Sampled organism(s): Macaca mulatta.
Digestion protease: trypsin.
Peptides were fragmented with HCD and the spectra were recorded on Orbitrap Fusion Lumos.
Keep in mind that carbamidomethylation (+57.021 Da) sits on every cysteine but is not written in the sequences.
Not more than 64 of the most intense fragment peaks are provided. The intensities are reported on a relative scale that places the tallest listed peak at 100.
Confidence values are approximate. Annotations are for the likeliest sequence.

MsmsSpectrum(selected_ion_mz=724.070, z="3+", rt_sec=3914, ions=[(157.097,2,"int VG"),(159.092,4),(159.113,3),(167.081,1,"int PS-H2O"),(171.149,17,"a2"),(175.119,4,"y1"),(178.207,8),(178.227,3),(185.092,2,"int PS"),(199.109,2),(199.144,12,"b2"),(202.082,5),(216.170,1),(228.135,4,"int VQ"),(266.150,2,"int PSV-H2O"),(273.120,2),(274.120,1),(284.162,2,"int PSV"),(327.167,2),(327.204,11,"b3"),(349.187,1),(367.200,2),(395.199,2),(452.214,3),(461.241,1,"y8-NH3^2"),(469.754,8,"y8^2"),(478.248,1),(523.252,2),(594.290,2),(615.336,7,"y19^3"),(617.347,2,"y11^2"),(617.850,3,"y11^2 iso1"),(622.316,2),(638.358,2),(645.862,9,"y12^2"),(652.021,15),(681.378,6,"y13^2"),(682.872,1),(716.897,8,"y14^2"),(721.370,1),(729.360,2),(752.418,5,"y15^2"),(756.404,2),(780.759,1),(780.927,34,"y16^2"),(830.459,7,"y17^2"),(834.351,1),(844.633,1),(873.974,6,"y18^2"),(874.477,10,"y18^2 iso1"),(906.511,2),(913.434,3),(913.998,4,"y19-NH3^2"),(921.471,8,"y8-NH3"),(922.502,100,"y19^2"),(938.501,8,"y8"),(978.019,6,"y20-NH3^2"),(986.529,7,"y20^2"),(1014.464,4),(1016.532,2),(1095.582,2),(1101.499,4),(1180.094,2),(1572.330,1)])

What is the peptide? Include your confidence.
VVQPSVGAAAGPVVPPCPGRVR
Confidence: near certain
Could also be: none